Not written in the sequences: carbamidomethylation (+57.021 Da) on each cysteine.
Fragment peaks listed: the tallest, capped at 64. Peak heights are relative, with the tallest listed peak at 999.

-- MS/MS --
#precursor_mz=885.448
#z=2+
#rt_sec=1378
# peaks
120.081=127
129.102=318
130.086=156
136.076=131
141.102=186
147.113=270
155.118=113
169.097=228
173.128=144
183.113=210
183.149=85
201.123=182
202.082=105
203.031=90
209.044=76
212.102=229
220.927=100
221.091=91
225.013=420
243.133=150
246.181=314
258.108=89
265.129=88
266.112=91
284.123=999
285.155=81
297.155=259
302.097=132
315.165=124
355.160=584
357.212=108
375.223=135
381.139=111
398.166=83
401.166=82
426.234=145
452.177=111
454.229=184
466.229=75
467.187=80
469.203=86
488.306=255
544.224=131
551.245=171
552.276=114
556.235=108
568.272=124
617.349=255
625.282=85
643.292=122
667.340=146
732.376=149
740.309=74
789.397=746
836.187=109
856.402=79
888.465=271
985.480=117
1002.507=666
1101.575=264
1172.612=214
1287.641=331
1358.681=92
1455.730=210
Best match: ISNPADAVNVGDELEVK - very high, 99%
Calculated mass: 1768.8843 Da | Intensity explained: 75% | Backbone bonds with an ion: 15 of 16
Fragment assignments:
ion	m/z
y1-H2O	129.102
y1-NH3	130.086
int PA-CO	141.102
y1	147.113
int PA	169.097
a2	173.128
b2-H2O	183.113
b2	201.123
int SN	202.082
int NP	212.102
int EL	243.133
y2	246.181
int ADA	258.108
int PAD	284.123
int AVN	285.155
b3-H2O	297.155
int GDE	302.097
b3	315.165
int PADA	355.160
y3-H2O	357.212
y3	375.223
int NPAD	398.166
int VGDE	401.166
int PADAV	454.229
b5-NH3	466.229
y4	488.306
int PADAVN	568.272
y5	617.349
y6	732.376
y7	789.397
y8	888.465
y9-NH3	985.480
y9	1002.507
y10	1101.575
y11	1172.612
y12	1287.641
y13	1358.681
y14	1455.730

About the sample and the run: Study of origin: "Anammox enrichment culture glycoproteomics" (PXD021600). Species in the dataset: Candidatus Kuenenia stuttgartensis and Candidatus Brocadia sapporoensis. Conditions of this sample: material: enrichment culture biomass. The digestion used trypsin. Instrument = Q Exactive; fragmentation = HCD.